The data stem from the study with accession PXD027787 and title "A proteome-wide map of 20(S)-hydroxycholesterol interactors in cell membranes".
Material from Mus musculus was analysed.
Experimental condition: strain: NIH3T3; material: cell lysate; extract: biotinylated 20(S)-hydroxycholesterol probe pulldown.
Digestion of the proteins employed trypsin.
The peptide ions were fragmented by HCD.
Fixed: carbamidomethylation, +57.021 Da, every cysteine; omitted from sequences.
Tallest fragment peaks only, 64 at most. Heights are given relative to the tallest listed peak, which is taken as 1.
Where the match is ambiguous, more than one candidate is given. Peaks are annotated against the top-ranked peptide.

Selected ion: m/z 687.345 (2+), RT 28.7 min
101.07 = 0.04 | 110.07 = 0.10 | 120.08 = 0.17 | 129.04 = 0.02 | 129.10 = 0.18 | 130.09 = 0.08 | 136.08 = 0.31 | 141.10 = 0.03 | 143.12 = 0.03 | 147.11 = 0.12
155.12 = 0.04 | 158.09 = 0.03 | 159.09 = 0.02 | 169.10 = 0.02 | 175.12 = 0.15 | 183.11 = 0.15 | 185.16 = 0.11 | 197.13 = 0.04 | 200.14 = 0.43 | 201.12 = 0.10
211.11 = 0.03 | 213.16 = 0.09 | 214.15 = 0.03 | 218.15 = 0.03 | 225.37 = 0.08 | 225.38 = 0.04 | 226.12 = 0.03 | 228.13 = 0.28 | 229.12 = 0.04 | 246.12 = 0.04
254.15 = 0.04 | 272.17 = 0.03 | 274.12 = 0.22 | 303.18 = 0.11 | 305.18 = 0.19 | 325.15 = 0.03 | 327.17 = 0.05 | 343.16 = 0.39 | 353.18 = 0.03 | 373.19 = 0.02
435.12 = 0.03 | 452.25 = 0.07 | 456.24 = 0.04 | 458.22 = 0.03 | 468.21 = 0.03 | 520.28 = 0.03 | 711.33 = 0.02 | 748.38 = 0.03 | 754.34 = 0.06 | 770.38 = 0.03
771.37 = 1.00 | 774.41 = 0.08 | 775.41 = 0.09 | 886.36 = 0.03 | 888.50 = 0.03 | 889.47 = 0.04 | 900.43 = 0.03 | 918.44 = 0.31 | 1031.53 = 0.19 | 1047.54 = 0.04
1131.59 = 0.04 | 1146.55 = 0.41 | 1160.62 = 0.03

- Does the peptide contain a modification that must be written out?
  No.

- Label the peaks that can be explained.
  175.12 = y1 | 771.37 = y6 | 918.44 = y7 | 1031.53 = y8 | 1146.55 = y9 | 228.13 = b2 | 343.16 = b3 | 456.24 = b4 | 158.09 = y1-NH3 | 754.34 = y6-NH3 | 900.43 = y7-H2O | 211.11 = b2-NH3 | 325.15 = b3-H2O | 200.14 = a2 | 201.12 = ID-CO internal | 226.12 = PQ internal | 229.12 = ID internal | 101.07 = imm(Q) | 120.08 = imm(F)

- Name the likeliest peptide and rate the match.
  NIDLFPQNQER - 98%

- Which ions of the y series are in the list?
  y1, y6, y7, y8 and y9.

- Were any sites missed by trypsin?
  Zero missed sites.